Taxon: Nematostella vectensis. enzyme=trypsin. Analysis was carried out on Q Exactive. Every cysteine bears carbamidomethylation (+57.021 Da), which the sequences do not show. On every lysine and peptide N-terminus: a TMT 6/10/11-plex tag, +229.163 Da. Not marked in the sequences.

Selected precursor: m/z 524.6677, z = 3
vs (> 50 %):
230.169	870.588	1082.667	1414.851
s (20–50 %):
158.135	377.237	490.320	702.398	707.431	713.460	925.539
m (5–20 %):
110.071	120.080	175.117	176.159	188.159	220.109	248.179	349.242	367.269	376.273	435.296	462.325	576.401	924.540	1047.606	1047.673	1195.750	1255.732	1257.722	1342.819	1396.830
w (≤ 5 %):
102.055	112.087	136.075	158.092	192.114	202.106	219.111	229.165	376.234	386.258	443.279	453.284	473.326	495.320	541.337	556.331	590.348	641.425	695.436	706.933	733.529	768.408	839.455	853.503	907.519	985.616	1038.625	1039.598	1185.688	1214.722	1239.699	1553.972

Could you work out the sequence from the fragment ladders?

The neutral mass of the precursor (m/z 524.6677, 3+) is 1570.981 Da.

y series, read from the C-terminus, beginning at water plus a proton (19.018):
y1 376.273: +357.255 = K(+229.16)
y2 733.529: +357.256 = K(+229.16)
y3 870.588: +137.059 = H
y4 985.616: +115.028 = D
y5 1082.667: +97.051 = P
y6 1195.750: +113.083 = L/I
From the final y ion to the whole peptide (MH+): 376.24 = F with the terminal +229.16

For the b series, read from the N-terminus and start from a proton (1.007):
b1 377.237: +376.230 = F with the terminal +229.16
b2 490.320: +113.083 = L/I
b4 702.398: +212.078 = a gap that could be D + P
b5 839.455: +137.057 = H
From the final b ion to the full peptide (MH+, water subtracted): 714.52 = tentatively K(+229.16) + K(+229.16)

Peptide matched to the spectrum: FIPDHKK, computed mass 1570.980 Da. These steps cannot tell L from I.

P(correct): 99%
Labelled peaks:
- 376.273: y1
- 733.529: y2
- 367.269: y2^2
- 870.588: y3
- 985.616: y4
- 1082.667: y5
- 1195.750: y6
- 377.237: b1
- 490.320: b2
- 702.398: b4
- 839.455: b5
- 590.348: b6-NH3^2
- 349.242: a1
- 462.325: a2
- 495.320: int HK
- 110.071: imm. H
- 120.080: imm. F
- 230.169: whole tag